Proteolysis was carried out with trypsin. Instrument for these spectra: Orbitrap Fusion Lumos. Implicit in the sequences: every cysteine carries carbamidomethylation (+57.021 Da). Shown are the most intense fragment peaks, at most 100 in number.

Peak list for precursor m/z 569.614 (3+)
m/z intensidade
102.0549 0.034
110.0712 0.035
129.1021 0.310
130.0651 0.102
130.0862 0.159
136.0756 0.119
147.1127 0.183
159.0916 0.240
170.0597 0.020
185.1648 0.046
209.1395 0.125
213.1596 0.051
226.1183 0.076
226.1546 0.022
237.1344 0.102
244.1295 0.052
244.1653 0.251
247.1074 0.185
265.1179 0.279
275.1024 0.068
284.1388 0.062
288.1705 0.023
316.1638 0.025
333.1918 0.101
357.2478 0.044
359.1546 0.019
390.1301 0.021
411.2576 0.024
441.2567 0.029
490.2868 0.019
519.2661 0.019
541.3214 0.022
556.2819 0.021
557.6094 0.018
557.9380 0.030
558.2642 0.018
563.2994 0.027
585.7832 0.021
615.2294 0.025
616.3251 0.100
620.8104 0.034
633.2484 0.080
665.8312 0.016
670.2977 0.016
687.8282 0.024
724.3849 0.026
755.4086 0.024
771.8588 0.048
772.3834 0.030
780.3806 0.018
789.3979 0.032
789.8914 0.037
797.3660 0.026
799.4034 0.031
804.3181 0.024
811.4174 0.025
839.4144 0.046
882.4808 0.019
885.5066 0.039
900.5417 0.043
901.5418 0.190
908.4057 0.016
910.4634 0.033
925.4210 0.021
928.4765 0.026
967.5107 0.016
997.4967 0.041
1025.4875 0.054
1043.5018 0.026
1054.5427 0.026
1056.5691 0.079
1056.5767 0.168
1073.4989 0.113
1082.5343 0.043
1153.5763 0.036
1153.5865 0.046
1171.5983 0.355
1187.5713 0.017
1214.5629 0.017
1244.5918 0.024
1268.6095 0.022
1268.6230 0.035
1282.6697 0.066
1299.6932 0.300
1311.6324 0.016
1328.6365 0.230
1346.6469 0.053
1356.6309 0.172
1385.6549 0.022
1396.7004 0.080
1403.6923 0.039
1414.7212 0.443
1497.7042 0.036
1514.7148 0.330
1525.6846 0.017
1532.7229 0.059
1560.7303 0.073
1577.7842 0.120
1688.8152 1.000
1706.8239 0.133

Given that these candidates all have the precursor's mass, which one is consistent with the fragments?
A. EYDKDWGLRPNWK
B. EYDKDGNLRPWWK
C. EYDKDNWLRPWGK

B - EYDKDGNLRPWWK.

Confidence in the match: high, 99%
Annotation: {"a1": 102.0549, "y1-H2O": 129.1021, "y1-NH3": 130.0862, "immonium Y": 136.0756, "y1": 147.1127, "immonium W": 159.0916, "int. DK": 244.1295, "a2": 265.1179, "b2-H2O": 275.1024, "int. PW": 284.1388, "y2-NH3": 316.1638, "y2": 333.1918, "int. DKD": 359.1546, "b3-H2O": 390.1301, "int. GNLR": 441.2567, "y3": 519.2661, "b10-H2O++": 585.7832, "y4": 616.3251, "b5-H2O": 633.2484, "b11++": 687.8282, "y5-NH3": 755.4086, "b12-H2O++": 771.8588, "y12-H2O++": 780.3806, "y12++": 789.3979, "b7-H2O": 804.3181, "y6": 885.5066, "y8": 1056.5767, "b9-H2O": 1073.4989, "y9-H2O": 1153.5865, "y9": 1171.5983, "y10-NH3": 1282.6697, "y10": 1299.6932, "b11-H2O": 1356.6309, "y11-H2O": 1396.7004, "y11": 1414.7212, "a12": 1532.7229, "b12": 1560.7303, "y12": 1577.7842, "precursor": 1706.8239}